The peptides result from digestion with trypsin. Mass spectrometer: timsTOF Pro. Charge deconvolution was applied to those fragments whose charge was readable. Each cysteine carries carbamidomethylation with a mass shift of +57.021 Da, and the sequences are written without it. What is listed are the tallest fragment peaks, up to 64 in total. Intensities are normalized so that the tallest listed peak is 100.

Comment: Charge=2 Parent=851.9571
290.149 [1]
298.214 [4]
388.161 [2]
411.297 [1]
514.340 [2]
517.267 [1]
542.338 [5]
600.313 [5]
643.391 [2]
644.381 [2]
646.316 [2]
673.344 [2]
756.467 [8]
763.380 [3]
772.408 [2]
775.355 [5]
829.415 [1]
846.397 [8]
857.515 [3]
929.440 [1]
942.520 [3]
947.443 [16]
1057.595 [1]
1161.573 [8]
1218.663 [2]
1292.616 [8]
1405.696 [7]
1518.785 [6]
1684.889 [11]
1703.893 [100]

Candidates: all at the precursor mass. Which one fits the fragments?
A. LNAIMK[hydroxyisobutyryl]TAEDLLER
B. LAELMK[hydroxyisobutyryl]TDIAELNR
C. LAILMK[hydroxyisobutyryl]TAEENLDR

C: LAILMK[hydroxyisobutyryl]TAEENLDR.

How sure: high, 90%
What each peak is: y2 at 290.149, b3 at 298.214, b4 at 411.297, a5 at 514.340, y4 at 517.267, b5 at 542.338, y5 at 646.316, b6 at 756.467, y6 at 775.355, y7 at 846.397, b7 at 857.515, y8-H2O at 929.440, y8 at 947.443, b9 at 1057.595, y9 at 1161.573, y10 at 1292.616, y11 at 1405.696, y12 at 1518.785